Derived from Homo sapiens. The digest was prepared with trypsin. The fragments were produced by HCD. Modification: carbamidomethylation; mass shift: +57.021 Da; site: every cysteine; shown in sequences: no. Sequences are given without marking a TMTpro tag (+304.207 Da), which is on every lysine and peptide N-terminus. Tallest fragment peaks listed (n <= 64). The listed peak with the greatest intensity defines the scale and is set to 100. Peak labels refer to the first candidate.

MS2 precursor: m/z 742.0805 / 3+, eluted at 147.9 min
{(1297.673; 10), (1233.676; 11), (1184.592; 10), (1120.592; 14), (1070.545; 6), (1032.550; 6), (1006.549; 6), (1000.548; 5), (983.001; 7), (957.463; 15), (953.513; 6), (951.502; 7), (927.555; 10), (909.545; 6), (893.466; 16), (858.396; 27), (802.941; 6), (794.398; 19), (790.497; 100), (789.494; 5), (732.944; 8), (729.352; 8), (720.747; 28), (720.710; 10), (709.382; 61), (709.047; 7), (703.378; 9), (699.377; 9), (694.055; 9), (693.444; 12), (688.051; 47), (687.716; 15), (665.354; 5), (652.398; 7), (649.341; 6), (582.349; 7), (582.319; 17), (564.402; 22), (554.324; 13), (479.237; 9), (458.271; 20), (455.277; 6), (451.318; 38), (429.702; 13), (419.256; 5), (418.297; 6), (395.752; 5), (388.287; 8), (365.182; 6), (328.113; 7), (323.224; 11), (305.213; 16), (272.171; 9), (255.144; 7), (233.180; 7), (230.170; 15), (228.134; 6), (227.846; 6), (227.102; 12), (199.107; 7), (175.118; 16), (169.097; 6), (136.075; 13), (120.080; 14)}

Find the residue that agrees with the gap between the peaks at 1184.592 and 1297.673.
The residue mass of leucine or isoleucine (L/I) is 113.084, which matches the gap of 113.081.

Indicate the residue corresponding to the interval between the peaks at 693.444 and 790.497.
A difference of 97.053 is observed; it matches proline (P), residue mass 97.053.

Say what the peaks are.
451.32  y1 +K
564.40  y2 +I
693.44  y3 +E
790.50  y4 +P
395.75  y4(2+)
927.56  y5 +H
419.26  b2 +GG
582.32  b3 +Y
729.35  b4 +M(+15.99)
858.40  b5 +E
957.46  b6 +V
1070.55  b7 +I
1184.59  b8 +N
1297.67  b9 +L
909.55  y5-H2O
455.28  y5-H2O(2+)
665.35  b4-CH4SO
794.40  b5-CH4SO
893.47  b6-CH4SO
1006.55  b7-CH4SO
1120.59  b8-CH4SO
1233.68  b9-CH4SO
554.32  a3
720.75  parent-CH4SO(3+)
136.08  Imm-Y
305.21  cleaved tag

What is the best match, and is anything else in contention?
GGYM(+15.99)EVINLHPEIK - 99%

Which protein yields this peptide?
Alanine aminotransferase 2 (GPT2, Q8TD30), residues 351 to 364.

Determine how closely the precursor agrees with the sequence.
Calculation gives m/z 742.0812, hence an error of -1.0 ppm.

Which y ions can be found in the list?
y1, y2, y3, y4 and y5.